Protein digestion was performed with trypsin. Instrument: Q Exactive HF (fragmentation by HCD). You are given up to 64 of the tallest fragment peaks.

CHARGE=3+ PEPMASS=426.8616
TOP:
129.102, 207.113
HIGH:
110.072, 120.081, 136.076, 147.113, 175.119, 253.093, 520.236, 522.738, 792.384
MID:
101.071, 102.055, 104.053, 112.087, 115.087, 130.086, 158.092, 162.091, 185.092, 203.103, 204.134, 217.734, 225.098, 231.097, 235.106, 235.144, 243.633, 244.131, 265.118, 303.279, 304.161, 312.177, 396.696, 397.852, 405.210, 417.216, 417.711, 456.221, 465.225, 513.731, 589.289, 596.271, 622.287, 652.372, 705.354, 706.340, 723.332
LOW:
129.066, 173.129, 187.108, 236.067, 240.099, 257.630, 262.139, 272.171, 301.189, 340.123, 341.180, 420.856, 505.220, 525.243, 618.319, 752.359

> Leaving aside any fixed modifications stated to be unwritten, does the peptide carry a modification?
Negative.

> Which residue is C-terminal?
Residue: arginine (R).

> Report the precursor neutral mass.
The neutral mass is 1277.563 Da, from (m/z − 1.00728) × 3.

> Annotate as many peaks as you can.
175.119 y1 +R; 304.161 y2 +E; 405.210 y3 +T; 520.236 y4 +D; 705.354 y6 +GK; 792.384 y7 +S; 396.696 y7++; 465.225 y8++ +H; 522.738 y9++ +D; 596.271 y10++ +F; 397.852 y10+++; 235.106 b2 +SF; 158.092 y1-NH3; 456.221 y8-H2O++; 513.731 y9-H2O++; 207.113 a2; 420.856 precursor-H2O+++; 203.103 int(TE-CO); 225.098 int(HS); 231.097 int(TE); 244.131 int(KD); 253.093 int(DH); 340.123 int(DHS); 102.055 imm(E); 110.072 imm(H); 112.087 imm(R-NH3); 120.081 imm(F)

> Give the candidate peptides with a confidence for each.
SFDHSGKDTER (very strong)